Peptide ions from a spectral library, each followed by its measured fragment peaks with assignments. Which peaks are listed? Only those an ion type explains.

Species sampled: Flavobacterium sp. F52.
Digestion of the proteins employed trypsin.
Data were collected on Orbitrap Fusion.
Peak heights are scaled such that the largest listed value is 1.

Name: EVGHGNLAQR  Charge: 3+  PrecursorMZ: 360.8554
252.109, 0.04 "internal-GHG"
285.168, 0.04 "y(2)-H2O"
286.152, 0.10 "y(2)-NH3"
303.177, 0.32 "y(2)"
357.188, 0.07 "y(3)-NH3"
366.153, 0.05 "internal-GHGN"
374.213, 0.76 "y(3)"
398.214, 0.09 "y(7)^2"
405.184, 0.19 "b(4)-H2O"
418.208, 0.02 "y(8)-NH3^2"
426.725, 0.10 "y(8)^2"
462.211, 0.23 "b(5)-H2O"
470.275, 0.05 "y(4)-NH3"
487.298, 0.12 "y(4)"
576.250, 1.00 "b(6)-H2O"
594.261, 0.02 "b(6)"
601.338, 0.05 "y(5)"
641.333, 0.09 "y(6)-NH3"
658.363, 0.69 "y(6)"
689.334, 0.12 "b(7)-H2O"
Confidence in the match: 99%

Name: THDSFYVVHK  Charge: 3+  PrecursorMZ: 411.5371
266.161, 0.25 "y(2)-H2O"
284.172, 0.77 "y(2)"
354.140, 0.28 "b(3)"
383.239, 0.50 "y(3)"
440.235, 0.15 "y(7)^2"
441.171, 0.94 "b(4)"
482.305, 0.94 "y(4)"
560.242, 0.26 "a(5)"
566.277, 0.43 "y(9)^2"
570.227, 0.69 "b(5)-H2O"
588.237, 1.00 "b(5)"
645.369, 0.87 "y(5)"
733.283, 0.20 "b(6)-H2O"
751.302, 0.44 "b(6)"
Confidence in the match: 99%

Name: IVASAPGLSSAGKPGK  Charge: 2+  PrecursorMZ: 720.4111
213.162, 0.05 "b(2)"
257.160, 0.02 "internal-AGK"
284.197, 0.15 "b(3)"
301.188, 0.11 "y(3)"
329.184, 0.08 "internal-VASA"
353.222, 0.15 "b(4)-H2O"
355.197, 0.02 "internal-PGLS"
371.228, 0.08 "b(4)"
414.240, 0.01 "y(9)-NH3^2"
414.271, 0.04 "a(5)"
424.253, 0.15 "b(5)-H2O"
429.276, 0.02 "y(4)"
442.226, 0.02 "internal-PGLSS"
442.265, 0.09 "b(5)"
486.302, 0.07 "y(5)"
490.775, 0.04 "y(11)-H2O^2"
499.783, 0.36 "y(11)^2"
513.262, 0.03 "internal-PGLSSA"
535.300, 0.10 "y(12)^2"
557.339, 0.06 "y(6)"
578.323, 0.01 "b(7)-H2O"
578.817, 0.09 "y(13)^2"
614.337, 0.18 "y(14)^2"
626.357, 0.04 "y(7)-H2O"
644.373, 0.05 "y(7)"
663.878, 0.06 "y(15)^2"
709.420, 0.01 "b(8)"
711.398, 0.03 "p-H2O^2"
711.908, 0.06 "p-NH3^2"
731.403, 0.21 "y(8)"
844.483, 0.06 "y(9)"
901.514, 0.07 "y(10)"
998.559, 1.00 "y(11)"
1069.591, 0.06 "y(12)"
1156.621, 0.05 "y(13)"
1227.670, 0.16 "y(14)"
Confidence in the match: 99%

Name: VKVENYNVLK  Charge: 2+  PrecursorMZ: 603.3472
228.172, 0.08 "b(2)"
327.203, 0.06 "internal-NVL"
327.239, 0.15 "b(3)"
377.180, 0.14 "internal-YNV"
473.307, 0.06 "y(4)"
553.811, 0.68 "y(9)^2"
636.372, 0.06 "y(5)"
733.392, 0.09 "b(6)"
750.407, 0.17 "y(6)"
830.409, 0.11 "b(7)-NH3"
847.427, 0.24 "b(7)"
861.448, 0.09 "y(7)-H2O"
862.433, 0.11 "y(7)-NH3"
879.455, 0.71 "y(7)"
946.494, 0.08 "b(8)"
978.526, 1.00 "y(8)"
1059.563, 0.05 "b(9)"
Confidence in the match: 99%

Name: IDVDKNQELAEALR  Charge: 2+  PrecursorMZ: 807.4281
359.234, 0.09 "y(3)"
443.212, 0.13 "b(4)"
488.286, 0.10 "y(4)"
559.315, 0.18 "y(5)"
586.320, 0.26 "y(10)^2"
643.835, 0.14 "y(11)^2"
644.340, 0.20 "y(11)^2+i"
672.400, 0.16 "y(6)"
685.351, 0.16 "b(6)"
693.369, 1.00 "y(12)^2"
750.880, 0.13 "y(13)^2"
798.424, 0.34 "p-H2O^2"
798.913, 0.44 "p-NH3^2"
799.416, 0.63 "p-NH3^2+i"
801.450, 0.16 "y(7)"
813.403, 0.10 "b(7)"
929.498, 0.28 "y(8)"
942.466, 0.14 "b(8)"
1043.550, 0.25 "y(9)"
Confidence in the match: 99%